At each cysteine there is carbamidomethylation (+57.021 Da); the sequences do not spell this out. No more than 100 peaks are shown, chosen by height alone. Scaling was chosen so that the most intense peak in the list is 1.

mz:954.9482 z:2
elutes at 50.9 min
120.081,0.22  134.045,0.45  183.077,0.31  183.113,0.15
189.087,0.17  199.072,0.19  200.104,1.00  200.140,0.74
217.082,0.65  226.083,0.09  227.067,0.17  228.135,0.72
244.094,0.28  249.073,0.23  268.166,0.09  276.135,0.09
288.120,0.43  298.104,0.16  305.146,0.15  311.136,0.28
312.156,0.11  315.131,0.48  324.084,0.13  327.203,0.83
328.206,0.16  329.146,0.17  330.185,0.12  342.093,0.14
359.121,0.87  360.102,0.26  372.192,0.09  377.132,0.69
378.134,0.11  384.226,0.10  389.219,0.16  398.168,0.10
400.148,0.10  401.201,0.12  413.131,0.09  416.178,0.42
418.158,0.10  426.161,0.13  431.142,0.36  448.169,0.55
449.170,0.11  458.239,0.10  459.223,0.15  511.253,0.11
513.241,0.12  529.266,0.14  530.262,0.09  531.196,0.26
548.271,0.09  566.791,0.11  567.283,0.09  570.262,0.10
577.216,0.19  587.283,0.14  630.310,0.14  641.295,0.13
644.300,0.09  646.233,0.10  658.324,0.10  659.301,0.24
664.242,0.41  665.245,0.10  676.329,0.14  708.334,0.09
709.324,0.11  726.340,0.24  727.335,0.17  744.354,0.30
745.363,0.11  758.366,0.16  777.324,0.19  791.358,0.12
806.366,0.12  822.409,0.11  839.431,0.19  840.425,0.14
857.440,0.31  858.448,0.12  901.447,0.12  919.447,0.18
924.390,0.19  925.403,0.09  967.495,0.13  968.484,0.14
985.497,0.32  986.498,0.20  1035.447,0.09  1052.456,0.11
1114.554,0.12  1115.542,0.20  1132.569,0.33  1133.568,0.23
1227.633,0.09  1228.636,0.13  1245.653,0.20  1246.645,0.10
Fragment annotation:
* 200.10 = int(AQ)
* 359.12 = y3-18
* 327.20 = b3
* 200.14 = a2
* 228.14 = b2
* 377.13 = y3
* 217.08 = int(SE)
* 448.17 = y4
* 315.13 = int(AQD)
* 134.05 = y1
* 288.12 = int(SEA)
* 416.18 = int(SEAQ)
* 664.24 = y6
* 431.14 = y4-17
* 1132.57 = b11
* 985.50 = b10
* 857.44 = b9
* 744.35 = b8
* 311.14 = int(EAQ-18)
* 244.09 = int(QD)
* 360.10 = y3-17
* 726.34 = b8-18
* 249.07 = y2
* 1133.57 = b11 13C
* 120.08 = imm. F
* 1115.54 = b11-17
* 986.50 = b10 13C
* 1245.65 = b12
* 777.32 = y7
* 839.43 = b9-18
* 577.22 = y5
* 924.39 = y8
* 199.07 = int(SE-18)
* 189.09 = int(SE-28)
* 329.15 = int(EAQ)
* 328.21 = b3 13C
* 389.22 = int(IQF)
* 967.50 = b10-18
* 1228.64 = b12-18 13C
* 858.45 = b9 13C
* 1114.55 = b11-18
* 378.13 = y3 13C
* 745.36 = b8 13C
* 1052.46 = y9
* 511.25 = b6-17
* 449.17 = y4 13C
* 665.25 = y6 13C
* 646.23 = y6-18
* 384.23 = b4
* 1227.63 = b12-18
* 276.14 = int(QF)
ID: NLVGSGSEIQFLSEAQDD (confidence 0.99)
Calculated monoisotopic mass: 1907.8749 Da; Precursor mass error: +3.7 ppm; Explained intensity: 71%; Bond coverage: 13 of 17; Source protein: UDP-glucuronic acid decarboxylase 1 (UXS1, Q8NBZ7); Protein positions: 340-357; Species: Homo sapiens; Neutral mass: 1907.882 Da; Order taken from the database: N1-L2, S5-E8

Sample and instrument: The sample originates from Homo sapiens. Fragmentation was done with HCD.